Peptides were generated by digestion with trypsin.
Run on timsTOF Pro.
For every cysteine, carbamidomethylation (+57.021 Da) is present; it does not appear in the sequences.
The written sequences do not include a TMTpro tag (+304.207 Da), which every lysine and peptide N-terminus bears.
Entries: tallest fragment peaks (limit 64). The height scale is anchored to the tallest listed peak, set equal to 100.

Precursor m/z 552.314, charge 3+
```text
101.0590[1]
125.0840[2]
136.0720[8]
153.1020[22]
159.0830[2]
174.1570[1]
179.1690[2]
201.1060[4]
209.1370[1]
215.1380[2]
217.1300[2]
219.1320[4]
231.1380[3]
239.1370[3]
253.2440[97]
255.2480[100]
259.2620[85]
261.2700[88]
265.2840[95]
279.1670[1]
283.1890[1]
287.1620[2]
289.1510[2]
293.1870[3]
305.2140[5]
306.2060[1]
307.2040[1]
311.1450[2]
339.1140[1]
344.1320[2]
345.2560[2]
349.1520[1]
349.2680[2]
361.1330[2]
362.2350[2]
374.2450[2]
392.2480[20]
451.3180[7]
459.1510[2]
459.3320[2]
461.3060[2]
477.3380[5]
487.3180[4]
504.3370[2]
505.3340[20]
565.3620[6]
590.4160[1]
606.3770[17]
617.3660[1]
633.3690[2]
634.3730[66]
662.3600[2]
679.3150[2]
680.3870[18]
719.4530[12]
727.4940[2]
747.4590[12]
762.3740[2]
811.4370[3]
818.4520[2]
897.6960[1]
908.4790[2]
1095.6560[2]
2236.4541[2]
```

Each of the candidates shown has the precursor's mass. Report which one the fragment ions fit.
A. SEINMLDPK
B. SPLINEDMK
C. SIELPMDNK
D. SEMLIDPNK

C
How many b and y ions match? 3 for A, 2 for B, 10 for C and 4 for D.

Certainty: 99%
Identified fragments: 451.3180 y1 +K; 565.3620 y2 +N; 283.1890 y2(2+); 680.3870 y3 +D; 811.4370 y4 +M; 908.4790 y5 +P; 392.2480 b1 +S; 505.3340 b2 +I; 634.3730 b3 +E; 747.4590 b4 +L; 487.3180 b2-H2O; 477.3380 a2; 606.3770 a3; 305.2140 cleaved tag